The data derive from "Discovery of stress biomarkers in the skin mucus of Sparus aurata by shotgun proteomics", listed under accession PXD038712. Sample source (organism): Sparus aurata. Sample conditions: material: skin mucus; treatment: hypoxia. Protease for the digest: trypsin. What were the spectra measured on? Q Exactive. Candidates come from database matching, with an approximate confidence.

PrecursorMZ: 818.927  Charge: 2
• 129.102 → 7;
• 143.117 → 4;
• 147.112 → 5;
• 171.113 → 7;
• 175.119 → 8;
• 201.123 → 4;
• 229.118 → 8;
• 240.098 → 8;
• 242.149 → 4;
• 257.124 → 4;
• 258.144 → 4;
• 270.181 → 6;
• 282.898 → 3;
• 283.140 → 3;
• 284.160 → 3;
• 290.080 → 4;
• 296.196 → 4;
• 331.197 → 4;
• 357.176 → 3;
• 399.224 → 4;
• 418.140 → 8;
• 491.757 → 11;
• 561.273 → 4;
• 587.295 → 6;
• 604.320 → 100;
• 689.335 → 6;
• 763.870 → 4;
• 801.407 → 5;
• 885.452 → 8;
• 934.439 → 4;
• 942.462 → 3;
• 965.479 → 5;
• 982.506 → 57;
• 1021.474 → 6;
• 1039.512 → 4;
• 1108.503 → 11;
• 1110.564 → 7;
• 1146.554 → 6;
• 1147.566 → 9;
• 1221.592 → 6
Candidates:
1. GIVEQQPPVQGNTNR: 0.99
PTMs: none; Formula: C68H113N23O24; Theoretical neutral mass: 1635.8329 Da; Bonds covered: 9 of 14; From protein: Protein MON2 homolog (MON2, A0A671Z0C4); Organism: Sparus aurata; Precursor neutral mass: 1635.839 Da; Order not fixed by the main ion series: G1-I2, P8-V9, G11-N14
Fragment matches: 175.119 (y1), 561.273 (y5), 689.335 (y6), 885.452 (y8), 982.506 (y9), 491.757 (y9++), 1110.564 (y10), 171.113 (b2), 270.181 (b3), 399.224 (b4), 965.479 (y9-NH3), 1221.592 (y11-NH3), 143.117 (a2), 357.176 (int(VEQ))
Probable co-eluting peptide: C[Carbamidomethyl]EQLSSGTSAVC[Carbamidomethyl]SPR (2+), giving 290.080 (b2), 418.140 (b3), 934.439 (y9), 1021.474 (y10), 1108.503 (y11)